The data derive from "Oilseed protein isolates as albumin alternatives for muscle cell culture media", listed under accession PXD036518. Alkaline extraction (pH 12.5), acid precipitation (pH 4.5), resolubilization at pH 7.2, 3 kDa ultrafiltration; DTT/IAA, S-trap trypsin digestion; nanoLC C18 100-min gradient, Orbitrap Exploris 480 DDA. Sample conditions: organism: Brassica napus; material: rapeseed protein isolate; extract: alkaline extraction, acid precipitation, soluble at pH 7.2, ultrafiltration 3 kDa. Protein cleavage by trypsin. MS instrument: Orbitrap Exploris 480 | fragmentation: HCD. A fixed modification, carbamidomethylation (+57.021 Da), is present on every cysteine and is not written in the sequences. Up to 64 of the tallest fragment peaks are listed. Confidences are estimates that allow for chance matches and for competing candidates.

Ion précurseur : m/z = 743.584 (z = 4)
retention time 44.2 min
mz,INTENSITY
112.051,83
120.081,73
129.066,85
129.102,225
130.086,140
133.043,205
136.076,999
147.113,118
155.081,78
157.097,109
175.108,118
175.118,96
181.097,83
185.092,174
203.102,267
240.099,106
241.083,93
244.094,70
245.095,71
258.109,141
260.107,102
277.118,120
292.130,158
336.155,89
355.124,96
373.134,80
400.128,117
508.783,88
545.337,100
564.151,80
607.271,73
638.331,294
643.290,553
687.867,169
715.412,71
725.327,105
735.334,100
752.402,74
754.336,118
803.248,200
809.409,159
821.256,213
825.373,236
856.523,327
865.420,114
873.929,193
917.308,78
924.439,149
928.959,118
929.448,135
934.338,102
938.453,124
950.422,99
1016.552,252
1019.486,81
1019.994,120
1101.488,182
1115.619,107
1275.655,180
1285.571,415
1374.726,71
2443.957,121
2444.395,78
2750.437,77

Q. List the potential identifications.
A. {"EQCCNELYQEDQVCVCPTLKQAAK": "almost certain"}

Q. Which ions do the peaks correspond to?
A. y1 (147.113) | y5 (545.337) | y8 (856.523) | y9 (1016.552) | y9^2+ (508.783) | y10 (1115.619) | y11 (1275.655) | y11^2+ (638.331) | y12 (1374.726) | y12^2+ (687.867) | y14^2+ (809.409) | y15^2+ (873.929) | y17^2+ (1019.486) | b2 (258.109) | b6 (821.256) | b7 (934.338) | y1-H2O (129.102) | y1-NH3 (130.086) | y15-NH3^2+ (865.420) | y16-H2O^2+ (928.959) | y16-NH3^2+ (929.448) | b2-H2O (240.099) | b2-NH3 (241.083) | b3-H2O (400.128) | b6-H2O (803.248) | b7-NH3 (917.308) | int. NE (244.094) | int. VC (260.107) | int. YQ (292.130) | int. QED-H2O (355.124) | int. QED (373.134) | int. CCNE (564.151) | immonium C(cam) (133.043) | immonium Y (136.076) | y17^2+ 13C (1019.994)

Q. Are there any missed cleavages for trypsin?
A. It contains 1, located after K20.

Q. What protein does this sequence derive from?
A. Napin-1A (P24565, Brassica napus), residues 43 to 66; number of other genes with the same peptide: 3.

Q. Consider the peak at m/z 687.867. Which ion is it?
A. You are looking at y12^2+ at m/z 687.867, which corresponds to the last 12 residues (VCVCPTLKQAAK), charge 2+.

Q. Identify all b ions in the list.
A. b2, b6 and b7.